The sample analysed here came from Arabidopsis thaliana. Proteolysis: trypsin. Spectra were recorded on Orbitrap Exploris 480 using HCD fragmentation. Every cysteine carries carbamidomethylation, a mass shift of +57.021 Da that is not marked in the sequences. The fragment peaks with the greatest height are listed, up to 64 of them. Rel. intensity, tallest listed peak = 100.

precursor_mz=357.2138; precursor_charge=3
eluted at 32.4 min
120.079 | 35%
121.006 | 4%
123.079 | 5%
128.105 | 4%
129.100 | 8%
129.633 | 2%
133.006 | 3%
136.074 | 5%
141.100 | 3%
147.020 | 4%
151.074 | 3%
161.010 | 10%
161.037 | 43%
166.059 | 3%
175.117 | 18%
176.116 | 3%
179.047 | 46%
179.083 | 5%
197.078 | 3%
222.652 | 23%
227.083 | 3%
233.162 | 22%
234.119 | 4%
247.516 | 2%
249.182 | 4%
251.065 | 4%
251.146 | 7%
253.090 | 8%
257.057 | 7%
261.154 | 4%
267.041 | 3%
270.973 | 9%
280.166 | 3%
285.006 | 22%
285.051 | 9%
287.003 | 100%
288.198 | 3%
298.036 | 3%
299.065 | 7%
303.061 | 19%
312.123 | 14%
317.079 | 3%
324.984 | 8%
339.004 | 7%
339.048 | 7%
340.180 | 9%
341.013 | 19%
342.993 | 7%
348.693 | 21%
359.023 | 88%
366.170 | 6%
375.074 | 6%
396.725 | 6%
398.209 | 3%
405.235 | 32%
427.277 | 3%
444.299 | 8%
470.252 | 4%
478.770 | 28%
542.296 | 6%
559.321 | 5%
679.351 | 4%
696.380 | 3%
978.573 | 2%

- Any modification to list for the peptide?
  None.

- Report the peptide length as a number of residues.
  Length: 8 residues.

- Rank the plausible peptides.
  LFLHDIRR
Probability: 99%

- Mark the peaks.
  120.079 [Imm-F]; 175.117 [y1]; 222.652 [y3++]; 233.162 [a2]; 261.154 [b2]; 280.166 [y4++]; 340.180 [y5-NH3++]; 348.693 [y5++]; 366.170 [internal-LHD]; 396.725 [y6-NH3++]; 405.235 [y6++]; 444.299 [y3]; 470.252 [y7-NH3++]; 478.770 [y7++]; 542.296 [y4-NH3]; 559.321 [y4]; 679.351 [y5-NH3]; 696.380 [y5]

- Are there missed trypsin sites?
  Missed after R7; count 1.

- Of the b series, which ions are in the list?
  b2.

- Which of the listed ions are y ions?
  y1, y3, y4, y5, y6 and y7.

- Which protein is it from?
  UDP-N-acetylmuramoyl-L-alanyl-D-glutamate--2,6-diaminopimelate ligase MurE homolog, chloroplastic (MURE, F4I3P9), residues 695 to 702 (shared; other genes: 3).